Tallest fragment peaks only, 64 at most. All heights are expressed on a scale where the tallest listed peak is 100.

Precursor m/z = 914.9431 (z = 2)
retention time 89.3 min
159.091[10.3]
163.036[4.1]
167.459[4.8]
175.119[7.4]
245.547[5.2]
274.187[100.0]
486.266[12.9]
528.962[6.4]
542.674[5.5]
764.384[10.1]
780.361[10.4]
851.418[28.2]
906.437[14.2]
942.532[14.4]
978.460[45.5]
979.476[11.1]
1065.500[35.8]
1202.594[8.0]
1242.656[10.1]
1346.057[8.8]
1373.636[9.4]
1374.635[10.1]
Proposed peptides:
1. VAVWGNHSPTMYPDVR [0.90]
Modifications: none | Calculated monoisotopic mass: 1827.8726 Da | Error: -0.5 ppm | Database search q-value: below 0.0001 | Protein match: Malate dehydrogenase (mdh, P61973) | Order not fixed by the main ion series: V1-W4, G5-H7, P9-T10, M11-Y12, P13-D14
Labelled peaks:
159.091 → Imm-W
175.119 → y(1)
274.187 → y(2)
486.266 → y(4)
764.384 → b(7)
780.361 → y(6)
851.418 → b(8)
906.437 → precursor-NH3^2
978.460 → y(8)
1065.500 → y(9)
1373.636 → y(12)
1374.635 → y(12) 13C

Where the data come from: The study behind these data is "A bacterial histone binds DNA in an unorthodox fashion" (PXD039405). Sample details: organism: Bdellovibrio bacteriovorus; material: cells; extract: whole cell extract; method: Q Exactive, HCD, 120 min gradient. Proteolysis: trypsin. Method used for fragmentation: HCD.